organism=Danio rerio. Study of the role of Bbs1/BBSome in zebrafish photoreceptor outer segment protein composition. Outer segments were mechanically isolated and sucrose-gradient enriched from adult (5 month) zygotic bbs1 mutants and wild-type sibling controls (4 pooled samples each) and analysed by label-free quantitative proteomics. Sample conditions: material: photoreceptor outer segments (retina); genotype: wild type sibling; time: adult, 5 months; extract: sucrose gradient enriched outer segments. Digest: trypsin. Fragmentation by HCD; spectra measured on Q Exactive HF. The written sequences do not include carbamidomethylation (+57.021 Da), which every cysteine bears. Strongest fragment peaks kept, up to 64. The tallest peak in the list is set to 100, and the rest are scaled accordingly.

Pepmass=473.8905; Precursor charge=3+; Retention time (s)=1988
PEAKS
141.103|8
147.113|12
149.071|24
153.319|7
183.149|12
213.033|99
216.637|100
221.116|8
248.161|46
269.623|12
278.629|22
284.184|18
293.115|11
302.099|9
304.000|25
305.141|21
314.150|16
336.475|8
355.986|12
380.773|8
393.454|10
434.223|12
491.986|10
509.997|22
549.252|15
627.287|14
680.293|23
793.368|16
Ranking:
* PAYHSALMDADTK [firm, 99%]
Molecular formula: C61H94N16O21S
Explained intensity: 38%
Bond coverage: 7 of 12
From protein: Actin-related protein 2/3 complex subunit 3 (arpc3, Q6ZM62)
Stretches of unproven order: P1-S5, A10-D11
Peak identities: 248.161 -> y2, 680.293 -> y6, 278.629 -> b5 2+, 305.141 -> b6-H2O 2+, 793.368 -> y7, 314.150 -> b6 2+, 549.252 -> y5, 627.287 -> b6, 147.113 -> y1, 269.623 -> b5-H2O 2+, 434.223 -> y4, 302.099 -> int(DAD), 141.103 -> a2